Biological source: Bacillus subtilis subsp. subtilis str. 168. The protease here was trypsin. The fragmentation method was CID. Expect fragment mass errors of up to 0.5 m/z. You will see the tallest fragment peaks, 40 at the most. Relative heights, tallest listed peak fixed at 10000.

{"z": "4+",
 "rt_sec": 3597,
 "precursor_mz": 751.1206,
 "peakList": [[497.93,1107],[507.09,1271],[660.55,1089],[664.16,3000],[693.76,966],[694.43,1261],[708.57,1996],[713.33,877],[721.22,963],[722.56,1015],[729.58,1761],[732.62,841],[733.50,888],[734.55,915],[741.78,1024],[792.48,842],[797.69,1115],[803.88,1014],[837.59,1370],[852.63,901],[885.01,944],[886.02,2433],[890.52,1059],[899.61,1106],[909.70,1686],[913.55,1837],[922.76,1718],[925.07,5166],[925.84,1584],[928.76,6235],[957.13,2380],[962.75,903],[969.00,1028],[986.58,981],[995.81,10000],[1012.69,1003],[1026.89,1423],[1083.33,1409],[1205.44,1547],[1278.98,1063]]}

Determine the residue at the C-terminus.
The residue is arginine (R).

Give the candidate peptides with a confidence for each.
SMLSHIQNTPESDELLKQIEDFVATR (99%)

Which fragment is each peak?
507.09 is b9^2, 660.55 is y11^2, 708.57 is y6, 721.22 is b13^2, 797.69 is b7, 837.59 is y7, 928.76 is y24^3, 962.75 is b17^2, 995.81 is y17^2, 1012.69 is b9, 1026.89 is b18^2, 1083.33 is b19^2, 1205.44 is b21^2, 1278.98 is b22^2